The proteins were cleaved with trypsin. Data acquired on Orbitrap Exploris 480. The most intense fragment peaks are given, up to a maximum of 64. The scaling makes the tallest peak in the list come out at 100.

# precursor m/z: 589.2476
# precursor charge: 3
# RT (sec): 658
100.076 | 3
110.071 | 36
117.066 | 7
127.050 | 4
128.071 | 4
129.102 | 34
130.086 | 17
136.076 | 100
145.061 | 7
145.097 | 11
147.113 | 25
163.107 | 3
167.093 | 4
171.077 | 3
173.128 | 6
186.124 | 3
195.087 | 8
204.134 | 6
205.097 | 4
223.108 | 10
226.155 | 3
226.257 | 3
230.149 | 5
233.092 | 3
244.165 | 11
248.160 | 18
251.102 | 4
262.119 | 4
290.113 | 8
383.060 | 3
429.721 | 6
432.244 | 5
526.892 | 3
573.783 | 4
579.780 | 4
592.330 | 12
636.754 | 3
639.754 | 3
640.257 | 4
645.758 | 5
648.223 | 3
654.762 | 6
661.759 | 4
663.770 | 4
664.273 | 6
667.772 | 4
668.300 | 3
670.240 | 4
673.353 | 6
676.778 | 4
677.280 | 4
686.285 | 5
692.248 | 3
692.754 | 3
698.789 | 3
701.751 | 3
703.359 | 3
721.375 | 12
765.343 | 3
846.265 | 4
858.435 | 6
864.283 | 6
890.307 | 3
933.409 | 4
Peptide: GSYSC(+57.02)EVTHEGSTVTK with an aluminium ion in place of three protons (+23.958 Da); the site is not settled - 0.40
Measured neutral mass: 1764.721 Da
Assigned peaks: Imm-H (110.071); a2 (117.066); b2-H2O (127.050); y1-H2O (129.102); y1-NH3 (130.086); Imm-Y (136.076); b2 (145.061); y1 (147.113); int SY-CO (223.108); y2-H2O (230.149); int SY-H2O (233.092); y2 (248.160); int SY (251.102); b3-H2O (290.113); y8^2 (429.721); y6 (592.330); y12-H2O^2 (677.280); y12^2 (686.285); y7-H2O (703.359); y7 (721.375); y8 (858.435)